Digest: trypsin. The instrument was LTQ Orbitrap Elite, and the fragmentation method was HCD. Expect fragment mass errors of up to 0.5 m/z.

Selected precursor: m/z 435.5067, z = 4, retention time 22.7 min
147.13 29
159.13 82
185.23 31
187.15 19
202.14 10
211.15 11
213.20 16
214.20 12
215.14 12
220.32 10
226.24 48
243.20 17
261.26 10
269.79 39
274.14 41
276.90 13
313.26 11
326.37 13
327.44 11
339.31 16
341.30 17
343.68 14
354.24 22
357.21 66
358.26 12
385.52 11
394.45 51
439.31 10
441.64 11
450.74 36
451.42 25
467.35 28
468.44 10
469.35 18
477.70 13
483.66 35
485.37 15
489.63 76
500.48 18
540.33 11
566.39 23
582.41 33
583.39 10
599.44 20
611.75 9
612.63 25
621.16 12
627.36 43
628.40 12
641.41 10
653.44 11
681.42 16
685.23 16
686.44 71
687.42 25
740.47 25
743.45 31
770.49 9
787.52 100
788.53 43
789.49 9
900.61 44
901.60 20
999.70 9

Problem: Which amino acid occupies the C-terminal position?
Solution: The residue is lysine (K).

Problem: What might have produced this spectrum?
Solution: {"SADPKQIVLTSNKPLK": "99%"}

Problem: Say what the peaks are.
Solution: y7 at 787.52, b2 at 159.13, y13 3+ at 489.63, y6 at 686.44, y3 at 357.21, y7 2+ at 394.45, y8 at 900.61, b6 at 627.36, y7 M+1 at 788.53, b3 at 274.14, y8 2+ at 450.74, y5-NH3 at 582.41, y1 at 147.13, y4-H2O at 467.35, y6 M+1 at 687.42, b7 or b14 2+ at 740.47, y5 at 599.44, y8 M+1 at 901.60, y9 2+ at 500.48, y2-NH3 or y4 2+ at 243.20, y12 2+ at 685.23, y3-H2O at 339.31, y4 at 485.37, y11 2+ at 621.16, b6 M+1 at 628.40, y3 M+1 at 358.26, y5-NH3 M+1 at 583.39, y4-H2O M+1 at 468.44, y9 at 999.70, y7-NH3 at 770.49

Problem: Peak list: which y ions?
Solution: y1, y3, y4, y5, y6, y7, y8, y9, y11, y12 and y13.

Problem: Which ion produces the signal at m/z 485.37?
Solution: m/z 485.37 is identified as y4, representing the last 4 residues (KPLK), charge 1+.

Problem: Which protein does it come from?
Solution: SLH domain-containing protein (Ccel_3398, B8I1Q1, Ruminiclostridium cellulolyticum), residues 432 to 447.

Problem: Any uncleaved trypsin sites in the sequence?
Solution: Missed cleavage count: 1; located after K5.